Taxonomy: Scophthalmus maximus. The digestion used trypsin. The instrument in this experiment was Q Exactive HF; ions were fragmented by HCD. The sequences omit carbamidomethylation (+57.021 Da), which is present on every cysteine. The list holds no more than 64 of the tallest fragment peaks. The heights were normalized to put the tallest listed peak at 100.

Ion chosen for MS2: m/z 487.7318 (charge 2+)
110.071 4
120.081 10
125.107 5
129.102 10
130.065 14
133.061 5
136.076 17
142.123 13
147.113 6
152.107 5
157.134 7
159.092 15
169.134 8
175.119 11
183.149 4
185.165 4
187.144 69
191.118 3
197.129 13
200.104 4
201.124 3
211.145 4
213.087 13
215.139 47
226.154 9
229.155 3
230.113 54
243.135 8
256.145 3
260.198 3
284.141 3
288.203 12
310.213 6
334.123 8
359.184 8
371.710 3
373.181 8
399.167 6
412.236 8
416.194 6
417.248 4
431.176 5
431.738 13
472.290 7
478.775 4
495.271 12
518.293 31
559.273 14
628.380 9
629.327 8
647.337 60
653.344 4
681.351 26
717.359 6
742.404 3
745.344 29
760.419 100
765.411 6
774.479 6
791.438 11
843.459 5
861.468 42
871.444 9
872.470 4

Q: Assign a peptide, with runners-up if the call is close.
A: KPWM(+15.99)WPN
ID confidence: confident
Alternatives: none close

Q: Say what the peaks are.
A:
y(2) 230.113
b(5) 745.344
b(5)-CH4SO 681.351
imm. W 159.092
b(4) 559.273
y(2)-NH3 213.087
b(4)-CH4SO 495.271
b(2) 226.154
b(3) 412.236
b(5)(2+) 373.181
y(3) 416.194
a(5) 717.359
y(3)-NH3 399.167
y(1) 133.061